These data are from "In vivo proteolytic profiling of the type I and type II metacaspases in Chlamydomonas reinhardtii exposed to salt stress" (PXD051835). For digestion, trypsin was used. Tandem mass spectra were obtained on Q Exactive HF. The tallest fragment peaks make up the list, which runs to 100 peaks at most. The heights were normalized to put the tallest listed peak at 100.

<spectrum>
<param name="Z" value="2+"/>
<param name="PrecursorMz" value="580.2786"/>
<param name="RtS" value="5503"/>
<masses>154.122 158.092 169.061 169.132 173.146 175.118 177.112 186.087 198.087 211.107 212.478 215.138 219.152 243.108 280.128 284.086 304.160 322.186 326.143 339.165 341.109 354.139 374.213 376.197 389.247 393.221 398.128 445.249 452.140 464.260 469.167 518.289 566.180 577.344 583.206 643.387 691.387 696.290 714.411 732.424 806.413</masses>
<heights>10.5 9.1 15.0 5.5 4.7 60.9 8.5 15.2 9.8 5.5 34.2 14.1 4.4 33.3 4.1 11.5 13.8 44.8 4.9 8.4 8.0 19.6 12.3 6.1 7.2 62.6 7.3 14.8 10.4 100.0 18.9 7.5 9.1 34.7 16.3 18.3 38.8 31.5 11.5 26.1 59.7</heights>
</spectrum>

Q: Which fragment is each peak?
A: 175.118: y1 +R, 322.186: y2 +F, 393.221: y3 +A, 464.260: y4 +A, 577.344: y5 +L, 691.387: y6 +N, 806.413: y7 +D, 169.061: b2 +[Gln->pyro-Glu]-QG, 354.139: b4 +GQ, 469.167: b5 +D, 583.206: b6 +N, 696.290: b7 +L, 158.092: y1-NH3, 376.197: y3-NH3, 452.140: b5-NH3, 566.180: b6-NH3, 198.087: a3, 326.143: a4, 186.087: internal GQ, 243.108: internal GGQ

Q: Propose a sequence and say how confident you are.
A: [Gln->pyro-Glu]-QGGQDNLAAFR (99%)

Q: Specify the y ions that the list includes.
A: y1, y2, y3, y4, y5, y6 and y7.